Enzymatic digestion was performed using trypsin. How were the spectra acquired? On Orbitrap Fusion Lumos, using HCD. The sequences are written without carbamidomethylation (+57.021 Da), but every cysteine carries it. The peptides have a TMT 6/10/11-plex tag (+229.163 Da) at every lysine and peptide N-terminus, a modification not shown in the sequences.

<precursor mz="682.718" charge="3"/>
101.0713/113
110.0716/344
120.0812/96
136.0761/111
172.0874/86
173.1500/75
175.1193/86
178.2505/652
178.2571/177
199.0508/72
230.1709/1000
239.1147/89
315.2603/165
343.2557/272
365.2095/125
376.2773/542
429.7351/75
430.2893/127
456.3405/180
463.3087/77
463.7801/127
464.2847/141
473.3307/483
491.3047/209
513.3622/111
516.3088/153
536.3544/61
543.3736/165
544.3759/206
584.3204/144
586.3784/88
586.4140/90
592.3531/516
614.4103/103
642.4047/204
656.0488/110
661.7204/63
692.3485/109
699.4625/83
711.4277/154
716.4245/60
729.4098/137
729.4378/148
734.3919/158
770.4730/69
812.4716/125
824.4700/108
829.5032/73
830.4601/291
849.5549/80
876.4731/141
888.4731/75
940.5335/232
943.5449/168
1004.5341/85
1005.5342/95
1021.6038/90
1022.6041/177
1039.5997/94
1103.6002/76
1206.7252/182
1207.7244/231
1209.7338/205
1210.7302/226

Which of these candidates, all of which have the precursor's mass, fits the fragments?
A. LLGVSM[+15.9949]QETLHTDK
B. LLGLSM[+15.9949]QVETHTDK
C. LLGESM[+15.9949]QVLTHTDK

The answer is C.

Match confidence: confident
Peaks accounted for:
  101.0713 immonium Q
  110.0716 immonium H
  230.1709 tag ion
  315.2603 a1
  343.2557 b1
  365.2095 y4^2
  376.2773 y1
  456.3405 b2
  491.3047 y2
  513.3622 b3
  592.3531 y3
  614.4103 a4
  642.4047 b4
  711.4277 b5-H2O
  729.4098 y4
  729.4378 b5
  812.4716 b6-CH4SO
  830.4601 y5
  876.4731 b6
  940.5335 b7-CH4SO
  943.5449 y6
  1004.5341 b7
  1005.5342 b7 isotope
  1039.5997 b8-CH4SO
  1103.6002 b8